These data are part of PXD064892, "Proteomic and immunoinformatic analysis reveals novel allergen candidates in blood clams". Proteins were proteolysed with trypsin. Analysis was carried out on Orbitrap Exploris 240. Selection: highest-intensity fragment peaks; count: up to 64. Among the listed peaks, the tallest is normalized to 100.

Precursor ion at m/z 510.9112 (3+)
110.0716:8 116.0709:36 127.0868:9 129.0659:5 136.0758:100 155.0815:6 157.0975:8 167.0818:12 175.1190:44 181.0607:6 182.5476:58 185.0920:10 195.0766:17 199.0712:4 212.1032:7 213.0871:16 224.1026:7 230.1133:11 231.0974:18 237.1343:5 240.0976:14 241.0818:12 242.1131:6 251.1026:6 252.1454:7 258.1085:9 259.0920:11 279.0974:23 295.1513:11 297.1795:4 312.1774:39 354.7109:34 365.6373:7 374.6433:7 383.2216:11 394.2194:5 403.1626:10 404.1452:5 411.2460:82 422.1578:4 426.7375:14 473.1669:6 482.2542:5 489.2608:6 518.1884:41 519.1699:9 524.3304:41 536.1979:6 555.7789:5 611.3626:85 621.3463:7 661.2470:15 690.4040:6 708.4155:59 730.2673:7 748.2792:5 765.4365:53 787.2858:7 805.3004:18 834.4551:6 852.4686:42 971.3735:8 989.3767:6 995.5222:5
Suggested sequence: QEYEESGPSIVHR
Confidence in the match: fairly confident
Mods: none | Theoretical neutral mass: 1529.7110 Da | Intensity explained: 74% | Backbone bonds with an ion: 10 of 12 | Order not shown by the fragments: Q1-E2
Assigned peaks: 110.07 (immonium H), 127.09 (int(GP-CO)), 136.08 (immonium Y), 155.08 (int(GP)), 157.10 (int(PS-CO)), 167.08 (int(PS-H2O)), 175.12 (y(1)), 185.09 (int(PS)), 224.10 (int(SGP-H2O)), 230.11 (a(2)), 231.10 (int(EE-CO)), 237.13 (int(VH)), 240.10 (b(2)-H2O), 241.08 (b(2)-NH3), 242.11 (int(SGP)), 258.11 (b(2)), 259.09 (int(EE)), 295.15 (y(2)-NH3), 297.18 (y(5)-H2O++), 312.18 (y(2)), 354.71 (y(6)++), 383.22 (y(7)++), 394.22 (y(3)-NH3), 403.16 (b(3)-H2O), 404.15 (b(3)-NH3), 411.25 (y(3)), 422.16 (int(EYE)), 426.74 (y(8)++), 482.25 (y(9)-H2O++), 524.33 (y(4)), 555.78 (y(10)++), 611.36 (y(5)), 661.25 (b(5)-H2O), 690.40 (y(6)-H2O), 708.42 (y(6)), 748.28 (b(6)-H2O), 765.44 (y(7)), 805.30 (b(7)-H2O), 834.46 (y(8)-H2O), 852.47 (y(8)), 989.38 (b(9)-H2O)